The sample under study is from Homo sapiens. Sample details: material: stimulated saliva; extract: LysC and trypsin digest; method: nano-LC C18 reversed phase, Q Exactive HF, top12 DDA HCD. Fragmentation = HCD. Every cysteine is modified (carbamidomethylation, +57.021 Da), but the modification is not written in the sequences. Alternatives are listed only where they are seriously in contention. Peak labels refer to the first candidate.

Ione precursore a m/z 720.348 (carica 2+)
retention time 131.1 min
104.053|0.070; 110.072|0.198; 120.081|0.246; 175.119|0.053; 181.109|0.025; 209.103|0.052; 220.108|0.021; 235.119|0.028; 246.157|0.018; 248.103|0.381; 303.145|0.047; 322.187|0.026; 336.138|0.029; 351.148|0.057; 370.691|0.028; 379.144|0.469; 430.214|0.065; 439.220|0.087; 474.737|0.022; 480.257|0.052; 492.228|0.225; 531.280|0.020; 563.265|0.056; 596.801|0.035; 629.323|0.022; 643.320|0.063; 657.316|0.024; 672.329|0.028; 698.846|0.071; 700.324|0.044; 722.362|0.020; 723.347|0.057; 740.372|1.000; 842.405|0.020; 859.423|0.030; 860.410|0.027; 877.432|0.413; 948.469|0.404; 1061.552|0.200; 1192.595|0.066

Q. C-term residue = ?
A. Arginine (R).

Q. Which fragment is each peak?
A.
| m/z | ion |
|---|---|
| 104.05 | immonium M |
| 110.07 | immonium H |
| 120.08 | immonium F |
| 175.12 | y1 |
| 181.11 | internal AH-CO |
| 209.10 | internal AH |
| 220.11 | a2 |
| 235.12 | internal HP |
| 248.10 | b2 |
| 322.19 | internal LAH |
| 351.15 | a3 |
| 370.69 | y6++ |
| 379.14 | b3 |
| 430.21 | y7-H2O++ |
| 439.22 | y7++ |
| 474.74 | y8++ |
| 480.26 | y4 |
| 492.23 | b4 |
| 531.28 | y9++ |
| 563.27 | b5 |
| 596.80 | y10++ |
| 643.32 | y5 |
| 672.33 | a6 |
| 700.32 | b6 |
| 722.36 | y6-H2O |
| 723.35 | y6-NH3 |
| 740.37 | y6 |
| 859.42 | y7-H2O |
| 860.41 | y7-NH3 |
| 877.43 | y7 |
| 948.47 | y8 |
| 1061.55 | y9 |
| 1192.60 | y10 |

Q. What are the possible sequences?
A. (+43.01)-GFMLAHPYGFTR
Estimated probability: 98%

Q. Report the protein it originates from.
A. Pancreatic alpha-amylase (AMY2A, P04746), residues 341 to 352 (not unique: other genes encoding it, 4).

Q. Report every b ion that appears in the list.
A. b2, b3, b4, b5 and b6.

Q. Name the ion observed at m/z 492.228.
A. Ion: b4. m/z: 492.228. Corresponds to the first 4 residues (GFML), charge 1+.